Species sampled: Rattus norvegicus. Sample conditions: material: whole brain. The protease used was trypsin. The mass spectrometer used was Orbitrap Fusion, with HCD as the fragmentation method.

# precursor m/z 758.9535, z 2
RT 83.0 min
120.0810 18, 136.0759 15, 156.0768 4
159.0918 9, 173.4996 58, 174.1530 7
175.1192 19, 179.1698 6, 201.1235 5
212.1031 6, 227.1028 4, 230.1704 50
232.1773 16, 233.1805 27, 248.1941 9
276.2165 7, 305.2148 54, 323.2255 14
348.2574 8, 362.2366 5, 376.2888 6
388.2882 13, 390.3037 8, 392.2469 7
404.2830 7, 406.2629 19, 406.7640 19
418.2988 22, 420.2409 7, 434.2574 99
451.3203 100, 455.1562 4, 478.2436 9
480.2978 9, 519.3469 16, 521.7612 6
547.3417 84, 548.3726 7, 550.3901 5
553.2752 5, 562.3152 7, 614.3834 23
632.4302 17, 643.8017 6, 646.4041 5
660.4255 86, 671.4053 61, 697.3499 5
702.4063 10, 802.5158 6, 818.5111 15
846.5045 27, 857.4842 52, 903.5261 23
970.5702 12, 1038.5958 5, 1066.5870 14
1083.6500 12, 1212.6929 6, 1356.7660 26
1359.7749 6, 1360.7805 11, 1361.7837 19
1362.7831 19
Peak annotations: immonium Y at 136.0759, immonium W at 159.0918, tag ion at 305.2148, a1 at 406.2629, b1 at 434.2574, y1 at 451.3203, a2 at 519.3469, b2 at 547.3417, y2 at 614.3834, a3 at 632.4302, b3 at 660.4255, y3 at 671.4053, a4 at 818.5111, b4 at 846.5045, y4 at 857.4842, b5 at 903.5261, y5 at 970.5702, a6 at 1038.5958, b6 at 1066.5870, y6 at 1083.6500
Proposed sequence: [TMTpro]-ELLWGYK[TMTpro]
Estimated confidence: 99%
Modifications: a TMTpro tag on the N-terminus and a TMTpro tag on K7
Chemical formula: C61[13C]14H115N11[15N]4O17
Calculated monoisotopic mass: 1515.8946 Da
Mass error: -1.4 ppm
Explained intensity: 59%
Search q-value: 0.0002
Order not fixed by the main ion series: none